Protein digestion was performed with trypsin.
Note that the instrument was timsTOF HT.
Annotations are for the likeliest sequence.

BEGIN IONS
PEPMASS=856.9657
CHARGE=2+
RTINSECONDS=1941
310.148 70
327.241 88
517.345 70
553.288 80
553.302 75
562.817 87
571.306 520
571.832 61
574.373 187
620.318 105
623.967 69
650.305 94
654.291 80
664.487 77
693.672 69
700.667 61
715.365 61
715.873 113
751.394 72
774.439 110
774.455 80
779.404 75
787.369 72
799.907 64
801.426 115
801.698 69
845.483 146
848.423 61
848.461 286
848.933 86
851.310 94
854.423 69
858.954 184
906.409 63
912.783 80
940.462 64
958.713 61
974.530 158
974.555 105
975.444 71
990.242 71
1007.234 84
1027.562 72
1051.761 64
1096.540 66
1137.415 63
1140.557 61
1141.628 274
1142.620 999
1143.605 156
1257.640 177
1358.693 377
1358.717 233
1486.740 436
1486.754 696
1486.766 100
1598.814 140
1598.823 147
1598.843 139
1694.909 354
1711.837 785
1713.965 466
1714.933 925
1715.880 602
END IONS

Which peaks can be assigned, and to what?
1142.620 y11 | 1486.754 y15 | 571.306 b6 | 1358.693 y13 | 848.461 p-NH3^2+ | 574.373 y5 | 1257.640 y12 | 974.530 y9 | 845.483 y8 | 620.318 y12-H2O^2+ | 562.817 y11-H2O^2+ | 774.455 y7 | 553.302 b6-H2O | 1027.562 y10-H2O | 517.345 y4 | 715.365 y14^2+

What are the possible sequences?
{"LIGATN[Deamidated]PAEAAEGTIRK": "secure"}

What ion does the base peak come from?
m/z 1142.620, ion y11, the last 11 residues (PAEAAEGTIRK), charge 1+.

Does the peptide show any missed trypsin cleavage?
It contains 1, located after R16.

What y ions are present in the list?
y4, y5, y7, y8, y9, y11, y12, y13, y14 and y15.

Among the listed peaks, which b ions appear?
b6.